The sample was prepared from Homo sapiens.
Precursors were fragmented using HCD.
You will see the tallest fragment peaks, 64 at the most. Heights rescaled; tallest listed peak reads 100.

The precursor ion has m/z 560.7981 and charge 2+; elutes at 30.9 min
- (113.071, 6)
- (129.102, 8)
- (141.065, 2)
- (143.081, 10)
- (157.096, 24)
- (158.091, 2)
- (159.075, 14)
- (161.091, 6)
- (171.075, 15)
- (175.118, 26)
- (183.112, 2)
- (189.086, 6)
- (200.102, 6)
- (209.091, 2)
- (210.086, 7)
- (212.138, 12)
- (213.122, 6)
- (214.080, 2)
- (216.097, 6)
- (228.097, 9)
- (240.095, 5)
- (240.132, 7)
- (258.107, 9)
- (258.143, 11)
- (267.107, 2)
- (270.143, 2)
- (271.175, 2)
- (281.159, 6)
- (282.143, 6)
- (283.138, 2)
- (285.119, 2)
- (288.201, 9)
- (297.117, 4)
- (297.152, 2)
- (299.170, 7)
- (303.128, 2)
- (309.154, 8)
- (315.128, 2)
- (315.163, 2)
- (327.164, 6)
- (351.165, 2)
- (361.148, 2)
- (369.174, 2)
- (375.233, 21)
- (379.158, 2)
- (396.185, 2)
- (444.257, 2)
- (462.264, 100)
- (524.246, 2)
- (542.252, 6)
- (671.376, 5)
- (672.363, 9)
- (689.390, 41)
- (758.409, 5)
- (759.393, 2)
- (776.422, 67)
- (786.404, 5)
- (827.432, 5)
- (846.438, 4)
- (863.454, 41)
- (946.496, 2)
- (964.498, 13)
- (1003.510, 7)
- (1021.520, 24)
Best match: VGTSSQVSSLR (prob. 99%)
PTMs: none; Monoisotopic mass: 1119.5884 Da; Precursor mass error: -6.0 ppm; Explained intensity: 78%; Bonds covered: 9 of 10; Protein match: Protein FAM221A (FAM221A, A4D161); Residues: 249-259; Residues whose order the peaks leave open: Q6-V7
What each peak is:
* 462.264 = y_4
* 776.422 = y_7
* 689.390 = y_6
* 863.454 = y_8
* 175.118 = y_1
* 1021.520 = y_10
* 157.096 = b_2
* 375.233 = y_3
* 171.075 = int. TS-H2O
* 159.075 = int. GT
* 964.498 = y_9
* 258.143 = b_3
* 288.201 = y_2
* 672.363 = y_6-NH3
* 129.102 = a_2
* 1003.510 = y_10-H2O
* 240.132 = b_3-H2O
* 216.097 = int. SQ
* 327.164 = b_4-H2O
* 161.091 = int. TS-CO
* 189.086 = int. TS
* 542.252 = b_6-H2O
* 758.409 = y_7-H2O
* 671.376 = y_6-H2O
* 759.393 = y_7-NH3
* 271.175 = y_2-NH3
* 141.065 = int. GT-H2O
* 285.119 = int. SSQ-H2O
* 315.163 = int. SQV
* 158.091 = y_1-NH3
* 444.257 = y_4-H2O
* 297.152 = int. SQV-H2O
* 303.128 = int. SSQ